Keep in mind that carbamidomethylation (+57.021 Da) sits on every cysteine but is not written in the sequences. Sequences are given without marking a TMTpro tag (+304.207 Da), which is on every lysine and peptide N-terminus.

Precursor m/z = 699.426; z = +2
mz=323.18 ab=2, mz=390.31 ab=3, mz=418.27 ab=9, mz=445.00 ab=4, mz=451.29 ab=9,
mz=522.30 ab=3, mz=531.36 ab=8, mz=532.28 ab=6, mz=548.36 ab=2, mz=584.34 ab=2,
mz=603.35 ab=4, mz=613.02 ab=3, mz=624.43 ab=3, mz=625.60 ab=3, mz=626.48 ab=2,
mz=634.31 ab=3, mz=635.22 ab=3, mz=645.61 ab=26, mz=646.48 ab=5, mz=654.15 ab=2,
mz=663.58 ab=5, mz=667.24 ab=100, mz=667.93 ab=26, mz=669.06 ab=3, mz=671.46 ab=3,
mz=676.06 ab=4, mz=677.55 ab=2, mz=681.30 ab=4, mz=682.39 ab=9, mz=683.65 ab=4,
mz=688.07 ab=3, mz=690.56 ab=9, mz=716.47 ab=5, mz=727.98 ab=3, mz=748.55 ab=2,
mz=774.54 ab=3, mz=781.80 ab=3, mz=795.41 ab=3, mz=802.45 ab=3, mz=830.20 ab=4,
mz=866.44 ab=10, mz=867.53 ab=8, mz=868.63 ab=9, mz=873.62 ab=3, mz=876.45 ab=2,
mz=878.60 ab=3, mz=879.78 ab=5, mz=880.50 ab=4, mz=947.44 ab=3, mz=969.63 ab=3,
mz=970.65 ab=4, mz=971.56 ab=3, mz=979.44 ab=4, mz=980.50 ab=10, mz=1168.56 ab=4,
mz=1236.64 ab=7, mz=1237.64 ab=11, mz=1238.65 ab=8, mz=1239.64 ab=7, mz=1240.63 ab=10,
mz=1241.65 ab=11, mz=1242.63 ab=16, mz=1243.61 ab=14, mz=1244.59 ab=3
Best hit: LNAICAK
Probability correct: 0.90
Modified residues: only the fixed ones; Molecular formula: C49[13C]14H110N12[15N]4O16S; Theoretical neutral mass: 1396.8358 Da; Explained intensity: 18%; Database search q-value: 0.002; Protein's organism: Homo sapiens; Stretches of unproven order: none
Ions assigned: a1 at 390.31, b1 at 418.27, y1 at 451.29, y2 at 522.30, b2 at 532.28, b3 at 603.35, y3 at 682.39, p-H2O 2+ at 690.56, b4 at 716.47, y4 at 795.41, y5 at 866.44, b5 at 876.45, b6 at 947.44, y6 at 980.50

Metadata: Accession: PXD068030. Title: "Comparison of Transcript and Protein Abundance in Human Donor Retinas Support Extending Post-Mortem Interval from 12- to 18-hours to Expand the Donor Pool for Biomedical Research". Sample from Homo sapiens. The sample: material: retina (macular punch inferior to fovea); mixed in multiplex: post-mortem interval 12 h and 18 h, 7 donors; fraction: high pH fraction 33% acetonitrile. Digestion was done with trypsin. Precursors were fragmented using CID; instrument: Orbitrap Eclipse. Expect fragment mass errors of up to 0.5 m/z.